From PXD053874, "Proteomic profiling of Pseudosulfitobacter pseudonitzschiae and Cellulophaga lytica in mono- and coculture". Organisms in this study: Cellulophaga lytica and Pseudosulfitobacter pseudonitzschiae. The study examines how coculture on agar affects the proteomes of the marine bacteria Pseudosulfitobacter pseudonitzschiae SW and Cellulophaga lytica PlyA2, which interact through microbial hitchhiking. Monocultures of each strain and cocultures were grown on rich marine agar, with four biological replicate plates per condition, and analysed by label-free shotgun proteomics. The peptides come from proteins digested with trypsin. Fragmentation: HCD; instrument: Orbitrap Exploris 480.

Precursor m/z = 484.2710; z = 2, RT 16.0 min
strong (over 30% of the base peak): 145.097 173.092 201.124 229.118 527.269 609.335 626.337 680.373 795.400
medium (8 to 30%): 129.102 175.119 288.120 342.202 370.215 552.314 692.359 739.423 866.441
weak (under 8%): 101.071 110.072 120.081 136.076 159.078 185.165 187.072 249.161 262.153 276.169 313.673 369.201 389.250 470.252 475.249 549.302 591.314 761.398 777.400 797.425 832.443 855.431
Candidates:
  DLLVGTHGR: 99%
Chemical formula: C41H70N14O13
Intensity explained: 36%
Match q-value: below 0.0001
Protein's organism: Cellulophaga lytica
Stretches of unproven order: D1-L2, H7-G8
Fragment annotation: 175.119 [y1], 369.201 [y3], 470.252 [y4], 527.269 [y5], 626.337 [y6], 313.673 [y6^2], 739.423 [y7], 370.215 [y7^2], 229.118 [b2], 342.202 [b3], 201.124 [a2], 110.072 [imm. H]
Likely co-fragmented peptide: TADAGYLTR, 2+, precursor 484.25. Ions: 173.092 [b2], 276.169 [y2], 288.120 [b3], 389.250 [y3], 552.314 [y4], 609.335 [y5], 680.373 [y6], 795.400 [y7], 866.441 [y8]